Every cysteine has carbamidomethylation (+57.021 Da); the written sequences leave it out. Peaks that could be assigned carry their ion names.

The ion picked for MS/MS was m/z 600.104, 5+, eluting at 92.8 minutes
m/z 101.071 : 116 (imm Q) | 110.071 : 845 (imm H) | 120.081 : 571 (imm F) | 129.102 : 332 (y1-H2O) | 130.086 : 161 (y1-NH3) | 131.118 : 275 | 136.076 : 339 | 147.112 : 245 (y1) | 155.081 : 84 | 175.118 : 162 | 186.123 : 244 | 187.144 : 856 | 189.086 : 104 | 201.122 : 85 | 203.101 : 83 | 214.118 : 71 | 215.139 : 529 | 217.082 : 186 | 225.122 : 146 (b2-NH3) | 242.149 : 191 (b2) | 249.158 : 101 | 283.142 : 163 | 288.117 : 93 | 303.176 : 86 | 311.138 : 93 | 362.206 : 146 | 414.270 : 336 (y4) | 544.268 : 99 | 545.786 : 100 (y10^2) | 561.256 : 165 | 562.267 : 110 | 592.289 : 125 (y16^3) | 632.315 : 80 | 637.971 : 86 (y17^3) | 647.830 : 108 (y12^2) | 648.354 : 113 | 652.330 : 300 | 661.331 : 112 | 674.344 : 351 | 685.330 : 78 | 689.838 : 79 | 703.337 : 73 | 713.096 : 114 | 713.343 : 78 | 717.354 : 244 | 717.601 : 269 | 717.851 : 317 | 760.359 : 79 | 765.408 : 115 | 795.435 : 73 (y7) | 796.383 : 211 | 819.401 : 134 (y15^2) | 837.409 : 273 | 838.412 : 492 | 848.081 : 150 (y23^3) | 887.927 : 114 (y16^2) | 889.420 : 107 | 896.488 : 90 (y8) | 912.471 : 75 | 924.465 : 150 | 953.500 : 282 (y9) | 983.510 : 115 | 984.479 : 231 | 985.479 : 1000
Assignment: LQNVGVHVTHHHVEDGFHGTFSFPGLK [99%]
Formula: C137H198N40O37
Calculated mass: 2995.4842 Da
Matched intensity: 32%
Backbone bonds with an ion: 12 of 26
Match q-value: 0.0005
Source protein: Arylacetamide deacetylase (Aadac, Q99PG0)
Precursor neutral mass: 2995.484 Da
Order not shown by the fragments: L1-Q2, N3-V4, G5-H10, V13-D15, G16-F17, F21-F23, P24-L26
Likely also present: TLFYLEEQR/2 at m/z 599.81, with y1 = 175.12, b2 = 215.14, y2 = 303.18, b3 = 362.21, y5 = 674.34, y6 = 837.41, y7 = 984.48

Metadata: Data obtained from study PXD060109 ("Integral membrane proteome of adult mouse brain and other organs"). Species: Mus musculus. The sample: genotype: wild type; material: intestine; extract: integral membrane fraction (carbonate-extracted); time: adult. Digestion enzyme: trypsin.